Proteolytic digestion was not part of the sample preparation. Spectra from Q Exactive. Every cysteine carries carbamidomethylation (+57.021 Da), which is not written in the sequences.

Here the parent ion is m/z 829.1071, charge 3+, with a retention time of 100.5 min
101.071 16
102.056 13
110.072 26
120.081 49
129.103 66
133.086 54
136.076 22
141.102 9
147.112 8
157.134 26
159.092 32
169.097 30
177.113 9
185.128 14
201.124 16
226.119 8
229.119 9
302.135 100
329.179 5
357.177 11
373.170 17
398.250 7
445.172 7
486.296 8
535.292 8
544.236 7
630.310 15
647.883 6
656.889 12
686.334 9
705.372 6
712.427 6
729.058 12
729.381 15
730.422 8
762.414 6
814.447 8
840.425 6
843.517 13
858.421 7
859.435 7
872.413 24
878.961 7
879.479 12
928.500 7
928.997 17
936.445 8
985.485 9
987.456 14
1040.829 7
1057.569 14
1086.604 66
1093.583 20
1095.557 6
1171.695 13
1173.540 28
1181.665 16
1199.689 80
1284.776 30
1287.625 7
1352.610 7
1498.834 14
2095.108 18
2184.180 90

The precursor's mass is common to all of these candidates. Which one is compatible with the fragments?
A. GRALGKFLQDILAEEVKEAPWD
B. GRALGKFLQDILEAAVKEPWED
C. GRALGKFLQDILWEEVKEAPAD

The answer is C. Matched b and y ions: 8 for A, 8 for B and 19 for C.

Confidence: 99%
Matched peaks: y_3 at 302.135; y_4 at 373.170; y_6 at 630.310; y_7 at 729.381; y_8 at 858.421; y_9 at 987.456; y_10 at 1173.540; b_4 at 398.250; b_7 at 730.422; b_8 at 843.517; b_9 2+ at 486.296; b_10 at 1086.604; b_11 at 1199.689; b_12 2+ at 656.889; b_13 at 1498.834; b_14 2+ at 814.447; b_15 2+ at 878.961; b_16 2+ at 928.500; b_19 at 2184.180; y_8-H2O at 840.425; b_7-H2O at 712.427; b_10-NH3 2+ at 535.292; b_11-H2O at 1181.665; b_12-H2O 2+ at 647.883; b_18-H2O at 2095.108; a_11 at 1171.695; int(AP-CO) at 141.102; int(AL-CO) at 157.134; int(AP) at 169.097; int(AL) at 185.128; int(DI-CO) at 201.124; int(DI) at 229.119; int(KEA) at 329.179; int(LQD) at 357.177; int(WEE) at 445.172; int(WEEV) at 544.236; Imm-Q at 101.071; Imm-E at 102.056; Imm-F at 120.081; Imm-W at 159.092